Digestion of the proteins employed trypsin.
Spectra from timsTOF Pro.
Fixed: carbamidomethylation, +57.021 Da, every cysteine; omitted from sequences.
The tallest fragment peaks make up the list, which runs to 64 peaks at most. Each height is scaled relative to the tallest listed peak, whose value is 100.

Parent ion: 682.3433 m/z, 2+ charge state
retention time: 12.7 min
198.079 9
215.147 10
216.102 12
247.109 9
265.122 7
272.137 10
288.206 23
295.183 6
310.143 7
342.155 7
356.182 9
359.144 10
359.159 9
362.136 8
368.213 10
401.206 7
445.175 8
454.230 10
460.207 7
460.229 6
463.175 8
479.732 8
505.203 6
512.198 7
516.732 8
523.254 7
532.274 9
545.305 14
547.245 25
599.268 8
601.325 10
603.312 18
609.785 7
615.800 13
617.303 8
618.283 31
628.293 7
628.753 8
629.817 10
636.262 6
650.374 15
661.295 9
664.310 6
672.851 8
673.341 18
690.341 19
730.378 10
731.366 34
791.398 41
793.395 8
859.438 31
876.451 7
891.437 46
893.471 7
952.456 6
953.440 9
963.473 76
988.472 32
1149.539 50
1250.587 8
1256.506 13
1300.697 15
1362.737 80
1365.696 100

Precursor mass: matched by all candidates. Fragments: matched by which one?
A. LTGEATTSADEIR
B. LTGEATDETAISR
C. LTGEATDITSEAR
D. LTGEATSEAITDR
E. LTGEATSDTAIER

A
Totals of matched b and y ions: 9 for A, 5 for B, 5 for C, 5 for D and 5 for E.

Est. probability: 0.99
Peak assignments: 288.206 y2, 359.159 internal TGEA, 401.206 b4, 454.230 b5-H2O, 532.274 y4, 603.312 y5, 673.341 precursor-H2O++, 690.341 y6, 791.398 y7, 963.473 y9, 1149.539 y11, 1250.587 y12